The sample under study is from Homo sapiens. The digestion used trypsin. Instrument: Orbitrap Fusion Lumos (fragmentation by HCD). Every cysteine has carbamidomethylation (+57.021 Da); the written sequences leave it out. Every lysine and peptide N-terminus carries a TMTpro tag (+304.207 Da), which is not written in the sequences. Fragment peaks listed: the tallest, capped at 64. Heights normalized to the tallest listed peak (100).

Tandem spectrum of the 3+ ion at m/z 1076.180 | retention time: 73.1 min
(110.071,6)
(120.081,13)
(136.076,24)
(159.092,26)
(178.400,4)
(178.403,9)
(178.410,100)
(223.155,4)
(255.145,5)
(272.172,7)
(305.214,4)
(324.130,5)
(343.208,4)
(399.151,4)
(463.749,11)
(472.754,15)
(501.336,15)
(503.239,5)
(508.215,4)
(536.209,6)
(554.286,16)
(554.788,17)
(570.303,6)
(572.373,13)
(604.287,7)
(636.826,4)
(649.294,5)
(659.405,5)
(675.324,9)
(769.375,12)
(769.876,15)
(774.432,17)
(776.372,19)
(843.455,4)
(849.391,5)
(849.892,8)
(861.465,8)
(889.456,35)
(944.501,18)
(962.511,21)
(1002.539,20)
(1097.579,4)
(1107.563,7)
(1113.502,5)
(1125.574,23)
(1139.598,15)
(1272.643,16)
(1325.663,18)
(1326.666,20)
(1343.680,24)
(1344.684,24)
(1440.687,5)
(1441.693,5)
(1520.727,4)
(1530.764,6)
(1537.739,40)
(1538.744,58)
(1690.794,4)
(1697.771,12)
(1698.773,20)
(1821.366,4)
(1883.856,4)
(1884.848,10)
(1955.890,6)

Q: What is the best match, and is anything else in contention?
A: PVASDSTYFAWCPDGEHILTATCAPR
Conf.: firm, 99%

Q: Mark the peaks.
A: y2 +PR (272.17), y3 +A (343.21), y4 +C (503.24), y5 +T (604.29), y6 +A (675.32), y7 +T (776.37), y8 +L (889.46), y9 +I (1002.54), y10 +H (1139.60), y10²⁺ (570.30), y12 +GE (1325.66), y13 +D (1440.69), y14 +P (1537.74), y14²⁺ (769.38), y15 +C (1697.77), y15²⁺ (849.39), y16 +W (1883.86), b2 +PV (501.34), b3 +A (572.37), b4 +S (659.41), b5 +D (774.43), b6 +S (861.47), b7 +T (962.51), b8 +Y (1125.57), b9 +F (1272.64), b10 +A (1343.68), y2-NH3 (255.15), y14-NH3 (1520.73), b6-H2O (843.46), b7-H2O (944.50), b8-H2O (1107.56), a8 (1097.58), int GEH (324.13), int PDGE (399.15), int PDGEH (536.21), int PDGEHI (649.29), immonium H (110.07), immonium F (120.08), immonium Y (136.08), immonium W (159.09), cleaved tag (305.21), y14²⁺ iso1 (769.88), y15²⁺ iso1 (849.89), y12 iso1 (1326.67), b10 iso1 (1344.68), y13 iso1 (1441.69), y14 iso1 (1538.74), y15 iso1 (1698.77)

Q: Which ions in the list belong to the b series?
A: b2, b3, b4, b5, b6, b7, b8, b9 and b10.